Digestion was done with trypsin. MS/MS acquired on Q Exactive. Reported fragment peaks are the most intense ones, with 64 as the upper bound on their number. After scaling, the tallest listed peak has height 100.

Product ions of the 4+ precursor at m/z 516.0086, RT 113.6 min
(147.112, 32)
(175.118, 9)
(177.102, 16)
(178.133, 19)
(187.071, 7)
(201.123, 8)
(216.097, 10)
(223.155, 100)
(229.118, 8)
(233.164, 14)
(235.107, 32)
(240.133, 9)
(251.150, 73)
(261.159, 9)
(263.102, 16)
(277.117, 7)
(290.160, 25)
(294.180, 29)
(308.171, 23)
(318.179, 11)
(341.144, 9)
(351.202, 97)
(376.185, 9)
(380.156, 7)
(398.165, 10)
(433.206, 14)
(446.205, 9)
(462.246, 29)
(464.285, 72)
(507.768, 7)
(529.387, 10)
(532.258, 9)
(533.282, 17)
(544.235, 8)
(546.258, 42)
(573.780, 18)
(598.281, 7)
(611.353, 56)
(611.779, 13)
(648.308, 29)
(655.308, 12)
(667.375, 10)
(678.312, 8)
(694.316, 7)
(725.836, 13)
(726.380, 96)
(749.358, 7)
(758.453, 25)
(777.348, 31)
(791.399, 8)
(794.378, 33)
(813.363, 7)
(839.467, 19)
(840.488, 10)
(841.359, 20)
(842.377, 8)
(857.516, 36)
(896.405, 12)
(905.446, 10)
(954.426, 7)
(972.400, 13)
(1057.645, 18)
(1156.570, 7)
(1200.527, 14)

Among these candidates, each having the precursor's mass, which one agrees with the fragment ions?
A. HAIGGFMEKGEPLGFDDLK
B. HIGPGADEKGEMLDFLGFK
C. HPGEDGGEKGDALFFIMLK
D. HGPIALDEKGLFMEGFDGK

Answer: B
Matched b and y ion counts: 1 for A, 18 for B, 1 for C and 1 for D.

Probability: 99%
Explained peaks: y1 147.112; y2 294.180; y3 351.202; y4 464.285; y5 611.353; y6 726.380; y7 839.467; y10 1156.570; b2 251.150; b3 308.171; b5 462.246; b6 533.282; b7 648.308; b8 777.348; b9 905.446; b11^2 546.258; b12^2 611.779; b14^2 725.836; b3-18 290.160; a2 223.155; a8 749.358; internal-AD 187.071; internal-LD-28 201.123; internal-LD 229.118; internal-FL-28 233.164; internal-DF-28 235.107; internal-FL 261.159; internal-DF 263.102; internal-FLG 318.179; internal-PGAD 341.144; internal-LDF 376.185; internal-DFLG 433.206; internal-KGEM 446.205; internal-PGADEK 598.281